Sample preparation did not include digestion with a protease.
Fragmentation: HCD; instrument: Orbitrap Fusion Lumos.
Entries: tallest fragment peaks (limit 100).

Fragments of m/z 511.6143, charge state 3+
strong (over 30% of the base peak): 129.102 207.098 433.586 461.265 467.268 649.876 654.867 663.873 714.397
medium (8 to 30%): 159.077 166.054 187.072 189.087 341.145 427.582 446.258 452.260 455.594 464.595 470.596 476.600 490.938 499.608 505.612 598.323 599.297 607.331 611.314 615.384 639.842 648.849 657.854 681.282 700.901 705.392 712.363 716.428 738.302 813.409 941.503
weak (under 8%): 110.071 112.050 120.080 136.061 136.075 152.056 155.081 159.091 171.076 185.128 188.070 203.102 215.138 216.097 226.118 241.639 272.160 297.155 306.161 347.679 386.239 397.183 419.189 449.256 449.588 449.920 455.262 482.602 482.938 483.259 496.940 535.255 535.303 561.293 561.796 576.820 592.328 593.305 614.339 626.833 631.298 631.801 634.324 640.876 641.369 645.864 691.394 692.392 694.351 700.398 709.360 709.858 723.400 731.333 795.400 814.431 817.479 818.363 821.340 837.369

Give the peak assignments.
* 189.087 = y(2)-H2O
* 207.098 = y(2)
* 297.155 = b(5)-H2O(2+)
* 306.161 = b(5)(2+)
* 347.679 = b(6)-H2O(2+)
* 386.239 = int(KGSI)
* 397.183 = b(3)
* 505.612 = precursor-H2O(3+)
* 535.303 = b(9)(2+)
* 592.328 = y(6)
* 593.305 = b(5)-H2O
* 598.323 = b(11)-H2O(2+)
* 607.331 = b(11)(2+)
* 611.314 = b(5)
* 654.867 = b(12)-H2O(2+)
* 663.873 = b(12)(2+)
* 694.351 = b(6)-H2O
* 705.392 = b(13)-H2O(2+)
* 712.363 = b(6)
* 714.397 = b(13)(2+)
* 795.400 = b(7)-H2O
* 813.409 = b(7)
* 941.503 = b(8)

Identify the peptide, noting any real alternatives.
{"(pyro)-QERITTTKKGSITS": "99%"}